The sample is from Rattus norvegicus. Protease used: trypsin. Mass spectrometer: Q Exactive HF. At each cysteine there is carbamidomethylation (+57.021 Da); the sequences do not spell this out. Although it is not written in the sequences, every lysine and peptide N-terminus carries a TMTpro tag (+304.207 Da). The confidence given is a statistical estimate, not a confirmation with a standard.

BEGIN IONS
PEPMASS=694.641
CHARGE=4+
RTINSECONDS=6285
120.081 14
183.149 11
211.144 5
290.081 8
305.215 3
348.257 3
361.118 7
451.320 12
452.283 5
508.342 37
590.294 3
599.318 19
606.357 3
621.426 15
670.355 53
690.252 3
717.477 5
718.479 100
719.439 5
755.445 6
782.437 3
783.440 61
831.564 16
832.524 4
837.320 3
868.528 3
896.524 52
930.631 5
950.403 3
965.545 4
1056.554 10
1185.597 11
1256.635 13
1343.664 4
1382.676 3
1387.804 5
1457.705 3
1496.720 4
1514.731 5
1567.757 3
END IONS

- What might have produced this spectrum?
  FM[Oxidation]ALICEASGGGAFLVLPLGK
Confidence: 0.99

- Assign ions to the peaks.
  451.32 y(1), 508.34 y(2), 621.43 y(3), 718.48 y(4), 831.56 y(5), 930.63 y(6), 452.28 b(1), 599.32 b(2), 670.36 b(3), 783.44 b(4), 896.52 b(5), 1056.55 b(6), 1185.60 b(7), 1256.64 b(8), 1343.66 b(9), 1457.71 b(11), 1514.73 b(12), 606.36 b(3)-CH4SO, 719.44 b(4)-CH4SO, 832.52 b(5)-CH4SO, 1382.68 b(10)-H2O, 1496.72 b(12)-H2O, 1567.76 b(13)-H2O, 755.45 a(4), 868.53 a(5), 183.15 LP-CO internal, 211.14 LP internal, 290.08 CE internal, 361.12 CEA internal, 120.08 Imm-F, 305.22 tag ion

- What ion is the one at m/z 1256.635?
  The signal at m/z 1256.635 is annotated b(8): the first 8 residues (FMALICEA), charge 1+.

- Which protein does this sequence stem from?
  Coronin-1A (Coro1a, Q91ZN1), residues 46 to 66.

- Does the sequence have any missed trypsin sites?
  No, none.